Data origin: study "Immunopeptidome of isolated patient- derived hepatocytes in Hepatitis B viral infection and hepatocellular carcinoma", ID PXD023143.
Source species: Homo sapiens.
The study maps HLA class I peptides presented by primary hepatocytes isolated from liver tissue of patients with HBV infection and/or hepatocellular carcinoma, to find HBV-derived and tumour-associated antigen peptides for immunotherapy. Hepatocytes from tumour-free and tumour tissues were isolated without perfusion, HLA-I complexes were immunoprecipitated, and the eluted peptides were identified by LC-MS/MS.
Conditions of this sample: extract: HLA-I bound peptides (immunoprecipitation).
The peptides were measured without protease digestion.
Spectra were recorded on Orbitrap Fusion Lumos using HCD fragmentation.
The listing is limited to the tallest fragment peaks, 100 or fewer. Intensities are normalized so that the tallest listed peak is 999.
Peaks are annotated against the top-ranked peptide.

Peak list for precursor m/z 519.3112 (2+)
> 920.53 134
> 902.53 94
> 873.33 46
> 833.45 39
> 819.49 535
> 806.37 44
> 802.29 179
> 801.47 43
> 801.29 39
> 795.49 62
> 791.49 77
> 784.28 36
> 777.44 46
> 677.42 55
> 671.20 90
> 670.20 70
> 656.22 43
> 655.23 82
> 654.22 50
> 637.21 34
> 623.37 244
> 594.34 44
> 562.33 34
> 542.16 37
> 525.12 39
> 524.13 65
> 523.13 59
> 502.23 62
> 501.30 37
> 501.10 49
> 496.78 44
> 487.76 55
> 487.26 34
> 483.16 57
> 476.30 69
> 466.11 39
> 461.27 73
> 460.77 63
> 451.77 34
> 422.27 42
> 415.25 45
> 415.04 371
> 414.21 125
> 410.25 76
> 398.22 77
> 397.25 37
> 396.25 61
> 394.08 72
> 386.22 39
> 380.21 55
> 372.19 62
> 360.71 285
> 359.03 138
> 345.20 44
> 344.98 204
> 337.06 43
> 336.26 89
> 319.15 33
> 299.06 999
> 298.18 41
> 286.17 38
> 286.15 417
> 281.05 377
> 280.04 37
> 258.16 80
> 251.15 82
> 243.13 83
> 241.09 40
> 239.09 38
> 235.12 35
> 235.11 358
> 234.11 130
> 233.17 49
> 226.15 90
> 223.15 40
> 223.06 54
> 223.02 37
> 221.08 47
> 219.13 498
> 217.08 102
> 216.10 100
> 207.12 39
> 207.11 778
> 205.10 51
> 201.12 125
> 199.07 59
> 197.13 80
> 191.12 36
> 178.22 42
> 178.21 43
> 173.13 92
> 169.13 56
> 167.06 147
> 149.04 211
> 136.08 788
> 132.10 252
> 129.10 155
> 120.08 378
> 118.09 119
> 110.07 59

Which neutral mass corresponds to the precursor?
The neutral mass is 1036.608 Da, from (m/z − 1.00728) × 2.

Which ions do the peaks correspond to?
| m/z | ion |
|---|---|
| 110.07 | H immonium |
| 118.09 | y1 |
| 120.08 | F immonium |
| 201.12 | y2-H2O |
| 219.13 | y2 |
| 226.15 | b2 |
| 298.18 | int PVT |
| 345.20 | b3-H2O |
| 360.71 | b6²⁺ |
| 397.25 | y4-H2O |
| 398.22 | int HLF |
| 410.25 | b7²⁺ |
| 415.25 | y4 |
| 451.77 | b8-H2O²⁺ |
| 460.77 | b8²⁺ |
| 461.27 | b8²⁺ iso1 |
| 476.30 | b4 |
| 562.33 | y5 |
| 623.37 | b5 |
| 791.49 | a7 |
| 801.47 | b7-H2O |
| 819.49 | b7 |
| 902.53 | b8-H2O |
| 920.53 | b8 |

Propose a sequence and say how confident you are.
{"KPHLFPVTV": 0.99}